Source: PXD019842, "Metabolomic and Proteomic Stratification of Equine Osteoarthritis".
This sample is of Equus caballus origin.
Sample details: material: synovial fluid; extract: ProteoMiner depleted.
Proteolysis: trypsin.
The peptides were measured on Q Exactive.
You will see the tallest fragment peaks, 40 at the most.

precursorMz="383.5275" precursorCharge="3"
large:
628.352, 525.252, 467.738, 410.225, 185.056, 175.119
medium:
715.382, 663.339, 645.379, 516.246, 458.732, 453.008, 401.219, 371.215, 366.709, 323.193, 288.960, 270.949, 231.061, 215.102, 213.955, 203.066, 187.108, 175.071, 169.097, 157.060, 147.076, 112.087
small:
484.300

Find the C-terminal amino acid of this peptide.
R = arginine.

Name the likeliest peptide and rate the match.
#1 VDDSSGSIGRR - firm

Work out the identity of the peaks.
mz,ion
112.087,immonium R-NH3
147.076,internal SS-CO
157.060,internal SS-H2O
175.071,internal SS
175.119,y1
185.056,internal DS-H2O
187.108,a2
203.066,internal DS
215.102,b2
231.061,internal DD
323.193,y6 2+
366.709,y7 2+
371.215,y3-NH3
401.219,y8-H2O 2+
410.225,y8 2+
458.732,y9-H2O 2+
467.738,y9 2+
484.300,y4-NH3
516.246,y10-H2O 2+
525.252,y10 2+
628.352,y6-NH3
645.379,y6
715.382,y7-NH3

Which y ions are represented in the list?
y1, y6, y7, y8, y9 and y10.